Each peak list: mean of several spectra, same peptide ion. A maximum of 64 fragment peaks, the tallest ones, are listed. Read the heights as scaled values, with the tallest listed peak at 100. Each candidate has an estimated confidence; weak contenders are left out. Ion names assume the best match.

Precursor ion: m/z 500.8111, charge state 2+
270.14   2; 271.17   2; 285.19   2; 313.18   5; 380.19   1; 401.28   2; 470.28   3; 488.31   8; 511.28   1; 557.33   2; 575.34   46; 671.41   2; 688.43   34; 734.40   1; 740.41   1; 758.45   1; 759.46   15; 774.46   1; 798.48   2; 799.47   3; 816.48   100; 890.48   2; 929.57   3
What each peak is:
- y3+, 401.28
- y4+, 488.31
- y5+, 575.34
- y6+, 688.43
- y7+, 759.46
- y8+, 816.48
- y9+, 929.57
- b4+, 313.18
- y2-NH3+, 271.17
- y5-H2O+, 557.33
- y6-NH3+, 671.41
- y8-H2O+, 798.48
- a4+, 285.19
Shortlist:
  ALGAISSIIR | secure
Modifications: none | Intensity explained: 93% | Backbone bonds with an ion: 7 of 9

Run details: Sampled organism(s): Zea mays. Fragment ions were generated by CID.